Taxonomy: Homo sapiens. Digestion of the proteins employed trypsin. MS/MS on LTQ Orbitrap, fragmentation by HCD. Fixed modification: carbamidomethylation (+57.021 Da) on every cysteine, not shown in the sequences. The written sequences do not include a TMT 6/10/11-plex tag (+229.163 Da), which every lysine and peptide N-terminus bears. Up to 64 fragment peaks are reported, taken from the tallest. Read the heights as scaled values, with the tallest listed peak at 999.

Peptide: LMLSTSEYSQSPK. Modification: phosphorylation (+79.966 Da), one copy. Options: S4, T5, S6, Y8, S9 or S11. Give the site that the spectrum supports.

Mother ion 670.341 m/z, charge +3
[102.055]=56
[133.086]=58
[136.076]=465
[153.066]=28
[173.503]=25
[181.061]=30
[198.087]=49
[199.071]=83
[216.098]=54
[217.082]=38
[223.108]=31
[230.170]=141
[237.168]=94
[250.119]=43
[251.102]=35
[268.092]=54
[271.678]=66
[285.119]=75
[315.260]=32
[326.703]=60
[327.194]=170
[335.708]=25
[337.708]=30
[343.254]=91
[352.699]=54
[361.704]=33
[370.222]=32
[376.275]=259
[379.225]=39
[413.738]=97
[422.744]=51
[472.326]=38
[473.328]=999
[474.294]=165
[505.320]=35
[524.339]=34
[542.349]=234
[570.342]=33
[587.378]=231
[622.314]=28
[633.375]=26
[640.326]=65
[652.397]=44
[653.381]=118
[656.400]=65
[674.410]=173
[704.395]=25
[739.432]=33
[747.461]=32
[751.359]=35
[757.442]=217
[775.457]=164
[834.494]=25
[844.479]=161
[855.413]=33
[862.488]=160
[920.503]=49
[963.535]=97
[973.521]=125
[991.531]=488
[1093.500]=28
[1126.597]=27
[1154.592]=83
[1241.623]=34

Ion evidence (y3 at 640.326 and b9 at 1241.623) fits S11, not S9. Ion(s) y3 at 640.326, b8 at 1154.592 and b9 at 1241.623: match for S11, no match for Y8. The site that agrees with b6 at 862.488, b7 at 991.531 and b8 at 1154.592 is S11 and not S6. Position of the modification: S11. Written out: LMLSTSEYSQS[+79.9663]PK.

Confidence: 0.99
Ion assignments:
mz,ion
102.055,E immonium
136.076,Y immonium
198.087,internal-SQ-H2O
199.071,internal-SE-H2O
216.098,internal-SQ
217.082,internal-SE
223.108,internal-YS-CO
230.170,whole tag
237.168,y2++
251.102,internal-YS
271.678,y3-H3PO4++
315.260,a1
335.708,y4-H3PO4++
343.254,b1
376.275,y1
379.225,y5-H3PO4++
473.328,y2
474.294,b2
542.349,y3-H3PO4
587.378,b3
622.314,y3-H2O
640.326,y3
656.400,b4-H2O
674.410,b4
747.461,a5
751.359,y4-NH3
757.442,b5-H2O
775.457,b5
834.494,a6
844.479,b6-H2O
855.413,y5
862.488,b6
920.503,y6-H3PO4
963.535,a7
973.521,b7-H2O
991.531,b7
1126.597,a8
1154.592,b8
1241.623,b9